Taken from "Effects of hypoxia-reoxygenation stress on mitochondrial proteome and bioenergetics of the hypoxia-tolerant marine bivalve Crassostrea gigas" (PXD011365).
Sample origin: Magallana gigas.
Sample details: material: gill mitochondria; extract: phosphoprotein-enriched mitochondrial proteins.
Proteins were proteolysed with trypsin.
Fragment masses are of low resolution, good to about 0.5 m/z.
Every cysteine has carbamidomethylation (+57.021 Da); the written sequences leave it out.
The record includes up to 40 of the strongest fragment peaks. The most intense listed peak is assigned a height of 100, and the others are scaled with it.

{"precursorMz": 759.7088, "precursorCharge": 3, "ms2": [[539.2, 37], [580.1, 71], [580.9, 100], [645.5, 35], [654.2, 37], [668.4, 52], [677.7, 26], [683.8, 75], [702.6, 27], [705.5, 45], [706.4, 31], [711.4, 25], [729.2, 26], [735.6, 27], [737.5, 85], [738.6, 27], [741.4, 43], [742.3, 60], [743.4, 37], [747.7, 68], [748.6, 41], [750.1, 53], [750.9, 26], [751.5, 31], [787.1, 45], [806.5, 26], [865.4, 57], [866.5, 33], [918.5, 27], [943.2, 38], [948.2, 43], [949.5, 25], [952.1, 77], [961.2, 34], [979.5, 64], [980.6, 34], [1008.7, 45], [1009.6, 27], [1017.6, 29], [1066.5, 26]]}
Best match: SGVLYNAVLMNSYGGQTFDLK, 90%
Mods: none
Calculated monoisotopic mass: 2276.1147 Da
Mass error: -4.5 ppm
Matched intensity: 27%
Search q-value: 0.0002
Observed mass: 2276.105 Da
Annotated peaks: 751.5 is y6; 865.4 is y8 +GG; 737.5 is y13²⁺; 787.1 is y14²⁺ +V; 961.2 is y17²⁺ +YNA; 1017.6 is y18²⁺ +L; 705.5 is b7; 735.6 is b14²⁺; 952.1 is b18²⁺; 866.5 is y8+i